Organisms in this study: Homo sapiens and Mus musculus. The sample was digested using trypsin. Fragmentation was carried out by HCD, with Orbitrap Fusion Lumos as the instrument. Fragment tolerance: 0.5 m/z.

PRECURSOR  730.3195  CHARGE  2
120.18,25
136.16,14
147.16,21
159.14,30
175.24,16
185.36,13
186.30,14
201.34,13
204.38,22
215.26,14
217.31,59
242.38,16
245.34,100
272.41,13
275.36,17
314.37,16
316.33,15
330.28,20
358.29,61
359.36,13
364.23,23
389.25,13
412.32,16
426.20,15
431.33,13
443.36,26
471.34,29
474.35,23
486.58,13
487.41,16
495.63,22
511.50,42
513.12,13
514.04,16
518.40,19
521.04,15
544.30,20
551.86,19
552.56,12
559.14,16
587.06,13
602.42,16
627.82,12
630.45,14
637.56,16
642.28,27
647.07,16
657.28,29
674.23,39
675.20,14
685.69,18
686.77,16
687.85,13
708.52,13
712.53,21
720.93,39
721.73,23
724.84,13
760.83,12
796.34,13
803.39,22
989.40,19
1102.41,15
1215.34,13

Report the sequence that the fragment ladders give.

The precursor's neutral mass is 1458.624 Da, given m/z 730.3195 and charge 2+.

Stepping through the y ions from the C-terminus, beginning from water plus a proton (19.018):
y1 147.16: +128.14 = K/Q
y2 204.38: +57.22 = G
y3 364.23: +159.85 = C(+57.02)
y4 511.50: +147.27 = F
y5 642.28: +130.78 = M
y? 1102.41: +460.13 = an unread stretch
MH+ exceeds the last y ion by 357.22, corresponding to an unread stretch

Start at 1.007 (a proton) and follow the b series from the N-terminus:
b2 245.34: +244.33 = possibly D + E, or F + P, or L/I + M, or M(+15.99) + P
b3 358.29: +112.95 = L/I
b4 518.40: +160.11 = C(+57.02)

The complement of y 642.28 lies 299.96 from b 518.40: possibly H + Y, or N + W

These steps get as far as <gap 244.33>LC[Carbamidomethyl]<gap 299.96>MFC[Carbamidomethyl]G(K/Q), leaving the gaps open. Leu and Ile weigh the same, so both are written L.

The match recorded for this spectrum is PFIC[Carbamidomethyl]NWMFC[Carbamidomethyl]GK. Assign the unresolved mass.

The gap of 244.33 is PF, calculated 244.121.
The gap of 299.96 is NW, calculated 300.122.
Total: 1458.625 Da calculated, 1458.624 Da from the precursor.

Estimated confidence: almost certain
Marked peaks: 120.18 (F immonium), 147.16 (y1), 159.14 (W immonium), 186.30 (y2-H2O), 204.38 (y2), 217.31 (a2), 245.34 (b2), 330.28 (a3), 358.29 (b3), 359.36 (b3+i), 364.23 (y3), 511.50 (y4), 518.40 (b4), 551.86 (y8²⁺), 642.28 (y5), 720.93 (parent-H2O²⁺), 1102.41 (y8)